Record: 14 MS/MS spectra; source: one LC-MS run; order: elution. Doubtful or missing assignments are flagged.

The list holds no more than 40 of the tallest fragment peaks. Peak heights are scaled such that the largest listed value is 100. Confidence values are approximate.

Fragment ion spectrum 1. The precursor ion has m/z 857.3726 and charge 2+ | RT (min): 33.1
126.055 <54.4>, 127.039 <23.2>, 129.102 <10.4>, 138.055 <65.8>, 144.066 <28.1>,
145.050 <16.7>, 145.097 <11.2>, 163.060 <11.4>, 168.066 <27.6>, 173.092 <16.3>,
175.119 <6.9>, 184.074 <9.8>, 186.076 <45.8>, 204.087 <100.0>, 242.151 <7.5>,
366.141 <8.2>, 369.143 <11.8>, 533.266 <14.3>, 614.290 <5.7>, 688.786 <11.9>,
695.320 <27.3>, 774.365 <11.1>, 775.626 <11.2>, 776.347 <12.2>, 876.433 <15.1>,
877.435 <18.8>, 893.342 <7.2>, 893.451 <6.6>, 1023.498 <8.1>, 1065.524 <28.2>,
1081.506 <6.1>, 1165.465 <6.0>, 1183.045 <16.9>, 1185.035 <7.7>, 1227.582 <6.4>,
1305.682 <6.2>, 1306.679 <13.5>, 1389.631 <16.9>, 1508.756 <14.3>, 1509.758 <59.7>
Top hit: SYSPNSGQGGSC[Carbamidomethyl]NENR 90%
Peak identities: 175.119 y1 +R | 893.342 y8 | 1165.465 y11 +SGQ | 688.786 y13(2+) +PN

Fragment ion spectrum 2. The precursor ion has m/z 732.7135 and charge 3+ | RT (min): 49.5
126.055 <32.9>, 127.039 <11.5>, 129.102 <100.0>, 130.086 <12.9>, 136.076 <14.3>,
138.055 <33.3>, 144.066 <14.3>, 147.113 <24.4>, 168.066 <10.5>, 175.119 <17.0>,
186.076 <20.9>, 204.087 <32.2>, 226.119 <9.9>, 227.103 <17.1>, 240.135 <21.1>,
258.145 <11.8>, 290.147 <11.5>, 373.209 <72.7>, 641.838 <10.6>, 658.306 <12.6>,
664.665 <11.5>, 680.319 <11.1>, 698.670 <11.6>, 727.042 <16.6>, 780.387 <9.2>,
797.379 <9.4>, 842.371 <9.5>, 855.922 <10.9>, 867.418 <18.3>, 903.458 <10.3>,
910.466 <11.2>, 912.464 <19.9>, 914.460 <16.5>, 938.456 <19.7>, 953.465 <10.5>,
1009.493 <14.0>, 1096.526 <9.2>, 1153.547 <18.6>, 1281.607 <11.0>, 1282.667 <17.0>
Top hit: KEGLDDQKPQVDNDKIPEK 90%
Peak identities: 147.113 y1 +K | 373.209 y3 +PE | 1282.667 y11 | 641.838 y11(2+) | 258.145 b2 +KE | 658.306 b6 | 914.460 b8 +QK | 855.922 b15(2+) | 912.464 b16(2+) +I | 129.102 y1-H2O | 130.086 y1-NH3 | 240.135 b2-H2O | 903.458 b16-H2O(2+) | 727.042 precursor-NH3(3+)

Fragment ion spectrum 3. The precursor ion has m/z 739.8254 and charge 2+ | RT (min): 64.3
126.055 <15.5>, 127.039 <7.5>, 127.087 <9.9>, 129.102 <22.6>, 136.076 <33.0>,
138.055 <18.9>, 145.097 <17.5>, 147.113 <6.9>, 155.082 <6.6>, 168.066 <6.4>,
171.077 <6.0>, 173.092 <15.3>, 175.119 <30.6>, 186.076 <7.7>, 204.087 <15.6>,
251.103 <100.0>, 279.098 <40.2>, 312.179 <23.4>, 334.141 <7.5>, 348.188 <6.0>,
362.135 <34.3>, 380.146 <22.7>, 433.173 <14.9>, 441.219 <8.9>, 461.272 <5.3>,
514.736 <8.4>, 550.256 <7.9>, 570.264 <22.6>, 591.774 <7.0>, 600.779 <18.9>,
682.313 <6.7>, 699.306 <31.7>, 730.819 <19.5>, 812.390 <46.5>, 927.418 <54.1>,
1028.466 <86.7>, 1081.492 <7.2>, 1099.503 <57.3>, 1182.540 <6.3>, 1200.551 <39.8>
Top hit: DYTATDLEEEHR 99%
Peak identities: 175.119 y1 +R | 312.179 y2 +H | 441.219 y3 +E | 570.264 y4 +E | 699.306 y5 +E | 812.390 y6 +L | 927.418 y7 +D | 1028.466 y8 +T | 514.736 y8(2+) | 1099.503 y9 +A | 550.256 y9(2+) | 1200.551 y10 +T | 600.779 y10(2+) | 682.313 y11(2+) +Y | 279.098 b2 +DY | 380.146 b3 +T | 1081.492 y9-H2O | 1182.540 y10-H2O | 591.774 y10-H2O(2+) | 362.135 b3-H2O | 433.173 b4-H2O | 251.103 a2 | 730.819 precursor-H2O(2+) | 145.097 int. TA-CO | 155.082 int. TA-H2O | 173.092 int. TA | 136.076 immonium Y

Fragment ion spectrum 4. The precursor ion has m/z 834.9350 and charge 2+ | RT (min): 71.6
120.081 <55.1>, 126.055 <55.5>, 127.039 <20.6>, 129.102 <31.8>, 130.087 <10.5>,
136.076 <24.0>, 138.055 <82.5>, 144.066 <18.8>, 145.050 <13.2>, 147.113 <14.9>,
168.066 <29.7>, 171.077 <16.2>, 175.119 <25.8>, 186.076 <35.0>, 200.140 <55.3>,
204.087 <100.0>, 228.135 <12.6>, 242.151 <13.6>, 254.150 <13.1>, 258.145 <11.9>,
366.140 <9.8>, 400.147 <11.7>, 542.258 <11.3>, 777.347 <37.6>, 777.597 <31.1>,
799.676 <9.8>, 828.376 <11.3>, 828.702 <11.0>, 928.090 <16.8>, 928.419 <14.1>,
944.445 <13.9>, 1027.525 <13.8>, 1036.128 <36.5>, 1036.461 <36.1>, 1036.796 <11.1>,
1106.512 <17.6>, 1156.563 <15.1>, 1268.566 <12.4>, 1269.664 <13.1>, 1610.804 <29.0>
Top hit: ASLQLESQHESALQK 90%
Peak identities: 147.113 y1 +K | 1027.525 y9 | 1156.563 y10 +E | 1269.664 y11 +L | 129.102 y1-H2O | 130.087 y1-NH3 | 258.145 y2-NH3 | 254.150 b3-H2O | 1106.512 b10-NH3

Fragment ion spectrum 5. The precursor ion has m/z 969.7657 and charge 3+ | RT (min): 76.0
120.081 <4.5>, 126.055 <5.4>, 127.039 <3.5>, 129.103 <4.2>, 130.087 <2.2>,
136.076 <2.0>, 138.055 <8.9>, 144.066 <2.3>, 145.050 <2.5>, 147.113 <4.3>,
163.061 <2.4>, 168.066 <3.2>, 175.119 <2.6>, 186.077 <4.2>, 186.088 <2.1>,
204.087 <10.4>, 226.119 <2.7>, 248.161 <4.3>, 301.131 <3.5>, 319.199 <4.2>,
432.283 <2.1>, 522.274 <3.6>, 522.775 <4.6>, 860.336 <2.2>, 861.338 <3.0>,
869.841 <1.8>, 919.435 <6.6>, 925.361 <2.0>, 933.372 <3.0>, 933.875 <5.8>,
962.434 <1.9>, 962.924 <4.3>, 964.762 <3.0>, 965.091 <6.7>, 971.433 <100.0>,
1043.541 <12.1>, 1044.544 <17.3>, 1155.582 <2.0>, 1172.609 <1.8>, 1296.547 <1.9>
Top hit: YHGQGMDAGGNNFDSGQQPQEQELATK 90%
Peak identities: 147.113 y1 +K | 248.161 y2 +T | 319.199 y3 +A | 432.283 y4 +L | 1043.541 y9 | 522.274 y9(2+) | 301.131 b2 +YH | 860.336 b8 | 129.103 y1-H2O | 130.087 y1-NH3 | 120.081 immonium F | 136.076 immonium Y | 522.775 y9(2+) M+1

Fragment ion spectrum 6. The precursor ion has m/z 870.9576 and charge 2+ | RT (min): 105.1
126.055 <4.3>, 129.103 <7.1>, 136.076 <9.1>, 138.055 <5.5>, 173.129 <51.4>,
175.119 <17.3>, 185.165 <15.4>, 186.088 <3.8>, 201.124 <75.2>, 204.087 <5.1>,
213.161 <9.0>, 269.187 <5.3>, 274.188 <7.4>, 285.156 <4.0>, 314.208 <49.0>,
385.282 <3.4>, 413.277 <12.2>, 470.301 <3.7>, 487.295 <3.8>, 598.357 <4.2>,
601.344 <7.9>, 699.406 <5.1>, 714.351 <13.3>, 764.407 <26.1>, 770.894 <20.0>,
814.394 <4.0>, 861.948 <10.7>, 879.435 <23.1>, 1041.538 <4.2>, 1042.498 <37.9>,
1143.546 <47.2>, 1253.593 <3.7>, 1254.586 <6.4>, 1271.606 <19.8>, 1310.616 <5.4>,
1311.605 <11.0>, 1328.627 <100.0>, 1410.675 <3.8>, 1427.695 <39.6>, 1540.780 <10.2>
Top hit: TVIVGQTYDYNNVVR 99%
Peak identities: 175.119 y1 +R | 274.188 y2 +V | 487.295 y4 +NV | 601.344 y5 +N | 764.407 y6 +Y | 879.435 y7 +D | 1042.498 y8 +Y | 1143.546 y9 +T | 1271.606 y10 +Q | 1328.627 y11 +G | 1427.695 y12 +V | 714.351 y12(2+) | 1540.780 y13 +I | 770.894 y13(2+) | 201.124 b2 +TV | 314.208 b3 +I | 413.277 b4 +V | 470.301 b5 +G | 598.357 b6 +Q | 699.406 b7 +T | 1253.593 y10-H2O | 1310.616 y11-H2O | 1311.605 y11-NH3 | 1410.675 y12-NH3 | 173.129 a2 | 385.282 a4 | 861.948 precursor-H2O(2+) | 185.165 int. VI-CO | 186.088 int. GQ | 213.161 int. VI | 285.156 int. VGQ | 136.076 immonium Y

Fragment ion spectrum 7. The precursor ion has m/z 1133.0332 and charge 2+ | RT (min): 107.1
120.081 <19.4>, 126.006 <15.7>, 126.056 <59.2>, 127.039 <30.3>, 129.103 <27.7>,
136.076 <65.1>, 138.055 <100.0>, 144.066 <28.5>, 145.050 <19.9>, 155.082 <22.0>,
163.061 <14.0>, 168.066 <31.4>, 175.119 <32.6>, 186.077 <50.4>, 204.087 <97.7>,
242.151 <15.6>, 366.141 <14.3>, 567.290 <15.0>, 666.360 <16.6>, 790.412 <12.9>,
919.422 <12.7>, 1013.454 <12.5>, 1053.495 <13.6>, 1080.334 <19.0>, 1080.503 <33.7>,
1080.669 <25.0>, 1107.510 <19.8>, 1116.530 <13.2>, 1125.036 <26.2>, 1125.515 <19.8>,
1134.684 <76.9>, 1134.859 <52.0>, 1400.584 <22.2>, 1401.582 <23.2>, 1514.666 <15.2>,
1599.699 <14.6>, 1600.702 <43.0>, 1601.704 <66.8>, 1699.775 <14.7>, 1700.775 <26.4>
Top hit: LQTSHVSLFEEESC[Carbamidomethyl]AGEVSR 60%
Peak identities: 175.119 y1 +R | 1599.699 y14 | 242.151 b2 +LQ | 567.290 b5 +TSH | 666.360 b6 +V | 1700.775 b15-H2O | 120.081 immonium F

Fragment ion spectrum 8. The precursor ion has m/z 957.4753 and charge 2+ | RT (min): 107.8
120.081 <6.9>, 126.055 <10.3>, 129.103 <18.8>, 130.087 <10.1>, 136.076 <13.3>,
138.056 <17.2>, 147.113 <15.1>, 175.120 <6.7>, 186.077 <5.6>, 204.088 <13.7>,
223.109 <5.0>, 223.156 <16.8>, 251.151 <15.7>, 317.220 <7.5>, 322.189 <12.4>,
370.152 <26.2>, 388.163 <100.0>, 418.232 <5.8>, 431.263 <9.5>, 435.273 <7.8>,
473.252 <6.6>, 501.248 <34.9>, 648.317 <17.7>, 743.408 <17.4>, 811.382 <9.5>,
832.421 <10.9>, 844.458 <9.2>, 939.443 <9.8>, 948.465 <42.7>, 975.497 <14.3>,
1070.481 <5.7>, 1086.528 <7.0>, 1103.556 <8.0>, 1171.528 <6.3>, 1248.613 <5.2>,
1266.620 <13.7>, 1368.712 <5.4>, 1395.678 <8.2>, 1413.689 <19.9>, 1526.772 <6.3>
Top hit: EFIEEYQQVYHVAMK 90%
Peak identities: 147.113 y1 +K | 975.497 y8 | 1103.556 y9 +Q | 1266.620 y10 +Y | 1395.678 y11 +E | 129.103 y1-H2O | 130.087 y1-NH3 | 1086.528 y9-NH3 | 120.081 immonium F | 136.076 immonium Y

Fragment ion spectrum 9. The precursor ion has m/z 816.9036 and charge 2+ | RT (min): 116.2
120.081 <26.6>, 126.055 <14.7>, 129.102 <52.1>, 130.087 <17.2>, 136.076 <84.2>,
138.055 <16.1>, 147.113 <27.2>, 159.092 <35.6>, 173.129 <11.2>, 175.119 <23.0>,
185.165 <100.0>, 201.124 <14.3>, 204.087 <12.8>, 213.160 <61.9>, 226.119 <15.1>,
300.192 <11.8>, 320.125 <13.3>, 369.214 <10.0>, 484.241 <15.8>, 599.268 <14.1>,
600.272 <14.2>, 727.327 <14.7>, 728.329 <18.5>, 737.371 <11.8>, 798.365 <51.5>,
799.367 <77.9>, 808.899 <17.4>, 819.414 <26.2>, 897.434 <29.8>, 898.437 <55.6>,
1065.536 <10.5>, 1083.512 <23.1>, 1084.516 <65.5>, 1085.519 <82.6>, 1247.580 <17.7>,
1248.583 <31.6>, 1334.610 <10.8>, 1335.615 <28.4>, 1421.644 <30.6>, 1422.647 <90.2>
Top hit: VLSSYWVAQDSSYK 99%
Peak identities: 147.113 y1 +K | 484.241 y4 +SSY | 599.268 y5 +D | 727.327 y6 +Q | 798.365 y7 +A | 897.434 y8 +V | 1083.512 y9 +W | 213.160 b2 +VL | 300.192 b3 +S | 129.102 y1-H2O | 130.087 y1-NH3 | 369.214 b4-H2O | 185.165 a2 | 136.076 immonium Y | 159.092 immonium W

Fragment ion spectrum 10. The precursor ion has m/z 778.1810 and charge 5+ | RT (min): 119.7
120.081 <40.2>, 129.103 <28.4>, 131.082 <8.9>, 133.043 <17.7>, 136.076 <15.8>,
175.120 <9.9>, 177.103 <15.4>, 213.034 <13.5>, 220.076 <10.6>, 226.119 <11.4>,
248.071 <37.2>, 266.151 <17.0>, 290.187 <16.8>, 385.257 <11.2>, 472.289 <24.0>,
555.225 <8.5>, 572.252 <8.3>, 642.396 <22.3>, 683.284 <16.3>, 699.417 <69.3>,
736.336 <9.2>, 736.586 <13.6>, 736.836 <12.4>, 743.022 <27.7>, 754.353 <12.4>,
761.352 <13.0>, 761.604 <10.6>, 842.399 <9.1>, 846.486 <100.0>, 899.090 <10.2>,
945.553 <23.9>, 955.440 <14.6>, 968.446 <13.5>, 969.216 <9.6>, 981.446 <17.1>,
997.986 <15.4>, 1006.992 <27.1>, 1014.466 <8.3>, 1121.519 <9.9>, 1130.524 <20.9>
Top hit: SC[Carbamidomethyl]PQVQAPEHSHHQLHDASLPPAC[Carbamidomethyl]EQVFGGISPLR 90%
Peak identities: 175.120 y1 +R | 385.257 y3 +PL | 472.289 y4 +S | 642.396 y6 +GI | 699.417 y7 +G | 846.486 y8 +F | 945.553 y9 +V | 248.071 b2 +SC[Carbamidomethyl] | 572.252 b5 +PQV | 1130.524 b20(2+) | 842.399 b23(3+) +PPA | 981.446 b26(3+) +C[Carbamidomethyl]EQ | 1014.466 b27(3+) +V | 555.225 b5-NH3 | 683.284 b6-NH3 | 1121.519 b20-H2O(2+) | 220.076 a2 | 226.119 int. PQ | 266.151 int. PPA | 120.081 immonium F | 133.043 immonium C(cam)

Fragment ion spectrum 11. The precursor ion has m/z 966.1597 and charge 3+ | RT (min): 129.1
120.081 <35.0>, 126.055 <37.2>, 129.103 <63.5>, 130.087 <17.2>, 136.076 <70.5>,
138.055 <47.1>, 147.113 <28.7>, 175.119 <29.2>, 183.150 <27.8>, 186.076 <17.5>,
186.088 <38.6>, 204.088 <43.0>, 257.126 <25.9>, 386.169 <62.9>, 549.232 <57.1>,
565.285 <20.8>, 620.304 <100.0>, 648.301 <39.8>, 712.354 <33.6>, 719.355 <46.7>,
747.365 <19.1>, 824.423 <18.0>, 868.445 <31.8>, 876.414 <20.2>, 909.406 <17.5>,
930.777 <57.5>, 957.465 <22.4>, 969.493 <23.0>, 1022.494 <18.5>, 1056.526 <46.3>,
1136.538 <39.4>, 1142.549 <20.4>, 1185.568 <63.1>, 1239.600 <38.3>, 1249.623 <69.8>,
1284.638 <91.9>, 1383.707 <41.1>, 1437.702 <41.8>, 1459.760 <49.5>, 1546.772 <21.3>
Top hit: NLSDVHQDLNIPIPTPPATSNNEPNAK 90%
Peak identities: 147.113 y1 +K | 1142.549 y11 | 1239.600 y12 +P | 620.304 y12(2+) | 1437.702 y14 +PT | 719.355 y14(2+) | 824.423 y16(2+) +PI | 909.406 b8 | 1022.494 b9 +L | 1136.538 b10 +N | 1249.623 b11 +I | 1459.760 b13 +PI | 129.103 y1-H2O | 130.087 y1-NH3

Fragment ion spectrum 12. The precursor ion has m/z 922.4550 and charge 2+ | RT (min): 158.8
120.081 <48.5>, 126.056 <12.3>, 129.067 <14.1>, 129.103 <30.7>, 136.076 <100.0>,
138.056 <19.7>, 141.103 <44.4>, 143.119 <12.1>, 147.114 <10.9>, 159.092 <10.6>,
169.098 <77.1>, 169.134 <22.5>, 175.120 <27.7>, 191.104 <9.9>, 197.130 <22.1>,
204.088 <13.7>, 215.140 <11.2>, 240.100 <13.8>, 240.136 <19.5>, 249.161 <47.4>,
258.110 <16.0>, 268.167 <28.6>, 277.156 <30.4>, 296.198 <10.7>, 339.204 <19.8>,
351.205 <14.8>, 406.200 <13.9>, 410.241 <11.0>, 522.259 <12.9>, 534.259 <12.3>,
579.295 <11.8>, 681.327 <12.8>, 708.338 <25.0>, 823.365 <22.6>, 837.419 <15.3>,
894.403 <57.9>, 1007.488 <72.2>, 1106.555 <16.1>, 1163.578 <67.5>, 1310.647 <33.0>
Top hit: YLEQFGVIADEATTMR 99%
Peak identities: 175.120 y1 +R | 579.295 y5 | 708.338 y6 +E | 823.365 y7 +D | 894.403 y8 +A | 1007.488 y9 +I | 1106.555 y10 +V | 1163.578 y11 +G | 1310.647 y12 +F | 277.156 b2 +YL | 406.200 b3 +E | 534.259 b4 +Q | 681.327 b5 +F | 837.419 b7 +GV | 249.161 a2 | 240.100 int. EQ-H2O | 258.110 int. EQ | 120.081 immonium F | 136.076 immonium Y

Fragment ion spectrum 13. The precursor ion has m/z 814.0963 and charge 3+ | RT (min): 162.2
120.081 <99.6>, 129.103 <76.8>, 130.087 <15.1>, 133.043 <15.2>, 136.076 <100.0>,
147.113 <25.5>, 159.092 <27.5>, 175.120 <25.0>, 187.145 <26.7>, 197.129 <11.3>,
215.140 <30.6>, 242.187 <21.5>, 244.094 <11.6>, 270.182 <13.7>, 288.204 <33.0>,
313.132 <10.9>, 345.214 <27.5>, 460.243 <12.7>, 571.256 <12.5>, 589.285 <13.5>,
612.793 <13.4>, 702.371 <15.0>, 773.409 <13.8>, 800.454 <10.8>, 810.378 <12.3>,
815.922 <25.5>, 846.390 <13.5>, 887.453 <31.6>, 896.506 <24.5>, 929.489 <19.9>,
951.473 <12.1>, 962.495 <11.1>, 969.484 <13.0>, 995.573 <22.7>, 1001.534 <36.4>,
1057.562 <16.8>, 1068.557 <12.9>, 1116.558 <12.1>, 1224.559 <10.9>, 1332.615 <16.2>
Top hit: GSWIKPGAVVIDC[Carbamidomethyl]GINAIEDPTK 99%
Peak identities: 147.113 y1 +K | 345.214 y3 +PT | 460.243 y4 +D | 589.285 y5 +E | 702.371 y6 +I | 773.409 y7 +A | 887.453 y8 +N | 1057.562 y10 +GI | 1332.615 y12 +DC[Carbamidomethyl] | 896.506 b9 | 995.573 b10 +V | 129.103 y1-H2O | 130.087 y1-NH3 | 313.132 b3-H2O | 270.182 int. AVV | 133.043 immonium C(cam) | 159.092 immonium W

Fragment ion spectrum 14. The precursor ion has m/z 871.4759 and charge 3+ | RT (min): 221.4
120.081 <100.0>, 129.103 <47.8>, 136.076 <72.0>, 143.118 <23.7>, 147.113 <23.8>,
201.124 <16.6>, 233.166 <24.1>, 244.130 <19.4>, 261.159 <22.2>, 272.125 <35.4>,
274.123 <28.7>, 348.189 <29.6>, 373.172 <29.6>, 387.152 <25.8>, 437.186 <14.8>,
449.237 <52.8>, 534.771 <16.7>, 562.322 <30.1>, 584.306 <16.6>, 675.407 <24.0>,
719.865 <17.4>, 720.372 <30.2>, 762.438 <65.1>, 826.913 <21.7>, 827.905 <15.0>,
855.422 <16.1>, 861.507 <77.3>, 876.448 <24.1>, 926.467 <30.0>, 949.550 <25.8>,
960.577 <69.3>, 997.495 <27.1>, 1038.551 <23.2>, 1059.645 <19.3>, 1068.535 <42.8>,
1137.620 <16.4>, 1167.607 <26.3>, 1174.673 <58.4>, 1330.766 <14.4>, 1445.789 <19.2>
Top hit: NGVTPANSIAAAVDGVDVVVSILTSNK picked at isotope +1 90%
Peak identities: 147.113 y1 +K | 261.159 y2 +N | 348.189 y3 +S | 449.237 y4 +T | 562.322 y5 +L | 675.407 y6 +I | 762.438 y7 +S | 861.507 y8 +V | 960.577 y9 +V | 1059.645 y10 +V | 1174.673 y11 +D | 1330.766 y13 +GV | 1445.789 y14 +D | 129.103 y1-H2O | 244.130 y2-NH3 | 201.124 int. VT | 272.125 int. VDG | 387.152 int. DGVD

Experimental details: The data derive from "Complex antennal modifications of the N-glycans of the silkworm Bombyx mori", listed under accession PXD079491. The analysed material came from Bombyx mori. The study characterises the N-glycome and N-glycoproteome of the silkworm Bombyx mori larvae and pupae, including virus-susceptible and virus-resistant strains, and finds glucuronylated and phosphorylcholine-modified glycans. The deposited run is a HILIC-enriched tryptic glycopeptide sample used to identify which proteins carry these glycans. Silkworm proteins, HILIC-enriched and trypsin-digested in solution (or gel bands in-gel digested), run on an Ultimate 3000 nano-HPLC with PepMap precolumn and a Q Exactive HF by LC-MS/MS. Conditions of this sample: extract: HILIC glycopeptide enrichment, trypsin in-solution digest. Enzymatic digestion was performed using trypsin. Acquisition: HCD on Q Exactive HF.